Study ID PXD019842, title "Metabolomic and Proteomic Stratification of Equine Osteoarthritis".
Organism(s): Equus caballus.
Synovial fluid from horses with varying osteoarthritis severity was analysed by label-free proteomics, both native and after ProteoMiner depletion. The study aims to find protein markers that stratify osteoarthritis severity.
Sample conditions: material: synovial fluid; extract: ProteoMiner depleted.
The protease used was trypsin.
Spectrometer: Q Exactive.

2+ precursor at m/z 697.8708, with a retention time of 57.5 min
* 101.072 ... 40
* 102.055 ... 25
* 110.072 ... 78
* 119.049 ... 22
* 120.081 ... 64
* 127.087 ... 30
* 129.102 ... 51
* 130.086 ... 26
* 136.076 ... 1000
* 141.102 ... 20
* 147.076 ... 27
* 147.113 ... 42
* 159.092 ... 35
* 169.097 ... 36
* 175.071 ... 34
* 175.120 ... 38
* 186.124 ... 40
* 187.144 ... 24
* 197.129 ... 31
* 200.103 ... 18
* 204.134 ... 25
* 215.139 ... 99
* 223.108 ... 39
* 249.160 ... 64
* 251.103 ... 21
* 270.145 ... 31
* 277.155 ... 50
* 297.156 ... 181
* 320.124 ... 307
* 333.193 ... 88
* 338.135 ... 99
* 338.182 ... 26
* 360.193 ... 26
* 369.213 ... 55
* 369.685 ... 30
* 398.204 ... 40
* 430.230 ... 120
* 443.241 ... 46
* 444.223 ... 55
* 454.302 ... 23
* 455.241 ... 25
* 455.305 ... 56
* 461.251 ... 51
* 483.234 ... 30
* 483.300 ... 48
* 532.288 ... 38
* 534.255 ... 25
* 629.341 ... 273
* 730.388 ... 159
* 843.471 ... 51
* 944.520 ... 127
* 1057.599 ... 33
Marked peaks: 101.072 is Q immonium; 129.102 is y1-18; 130.086 is y1-17; 136.076 is Y immonium; 141.102 is PA-28 internal; 147.076 is a2; 147.113 is y1; 159.092 is W immonium; 169.097 is PA internal; 175.071 is b2; 187.144 is LT-28 internal; 197.129 is LT-18 internal; 200.103 is AQ internal; 215.139 is LT internal; 223.108 is SY-28 internal; 249.160 is YL-28 internal; 251.103 is SY internal; 270.145 is TPA internal; 277.155 is YL internal; 297.156 is PAQ internal; 320.124 is b3-18; 333.193 is y2; 338.135 is b3; 398.204 is TPAQ internal; 443.241 is y3-18; 444.223 is y3-17; 461.251 is y3; 483.234 is PAQW internal; 532.288 is y4; 534.255 is b5-18; 629.341 is y5; 730.388 is y6; 843.471 is y7; 944.520 is y8; 1057.599 is y9
ID: SSYLTLTPAQWK (confidence 99%)
Elemental formula: C65H99N15O19
Theoretical neutral mass: 1393.7242 Da
Explained intensity: 82%
Precursor neutral mass: 1393.727 Da
Order not shown by the fragments: none